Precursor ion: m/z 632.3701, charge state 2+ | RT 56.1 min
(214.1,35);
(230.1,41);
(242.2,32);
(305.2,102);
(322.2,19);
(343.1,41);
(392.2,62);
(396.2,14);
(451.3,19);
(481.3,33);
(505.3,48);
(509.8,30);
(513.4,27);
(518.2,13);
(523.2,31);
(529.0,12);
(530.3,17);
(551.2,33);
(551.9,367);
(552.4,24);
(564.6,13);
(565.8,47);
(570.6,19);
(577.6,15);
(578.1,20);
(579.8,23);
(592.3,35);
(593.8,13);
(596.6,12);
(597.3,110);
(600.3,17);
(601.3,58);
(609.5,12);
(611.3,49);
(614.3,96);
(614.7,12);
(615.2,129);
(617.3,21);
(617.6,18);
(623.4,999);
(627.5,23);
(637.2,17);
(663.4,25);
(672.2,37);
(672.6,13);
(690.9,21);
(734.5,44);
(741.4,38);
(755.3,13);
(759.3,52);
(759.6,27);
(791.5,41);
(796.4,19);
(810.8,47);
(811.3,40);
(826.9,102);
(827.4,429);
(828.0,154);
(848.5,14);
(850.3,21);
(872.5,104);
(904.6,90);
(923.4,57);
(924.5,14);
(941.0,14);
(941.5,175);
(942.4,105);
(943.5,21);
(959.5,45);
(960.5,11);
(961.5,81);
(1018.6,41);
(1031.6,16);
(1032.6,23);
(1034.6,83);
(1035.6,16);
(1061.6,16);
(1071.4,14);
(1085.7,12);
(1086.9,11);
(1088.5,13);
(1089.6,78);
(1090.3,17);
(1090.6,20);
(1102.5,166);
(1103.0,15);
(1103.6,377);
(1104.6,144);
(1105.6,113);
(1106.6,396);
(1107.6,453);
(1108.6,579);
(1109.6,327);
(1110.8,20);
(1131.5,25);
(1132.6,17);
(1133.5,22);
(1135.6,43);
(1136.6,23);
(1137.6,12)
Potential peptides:
  (+304.21)-SLSAAGLGGAR - almost certain, 99%
Modified residues: a TMTpro tag on the N-terminus | Precursor error: -0.9 ppm | Matched intensity: 24% | Measured neutral mass: 1262.726 Da
Peak labels: 601.3 y7 | 672.2 y8 | 759.3 y9 | 872.5 y10 | 392.2 b1 | 505.3 b2 | 592.3 b3 | 663.4 b4 | 734.5 b5 | 791.5 b6 | 904.6 b7 | 961.5 b8 | 1018.6 b9 | 1089.6 b10 | 343.1 y4-NH3 | 741.4 y9-H2O | 623.4 parent-H2O^2

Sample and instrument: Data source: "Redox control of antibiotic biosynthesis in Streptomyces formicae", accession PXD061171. Species sampled: Streptomyces formicae. Sample conditions: material: whole-cell biomass; medium: SFM agar; time: 5 days growth. Peptides were produced with trypsin as the protease. MS instrument: Orbitrap Eclipse | fragmentation: CID. Expect fragment mass errors of up to 0.5 m/z.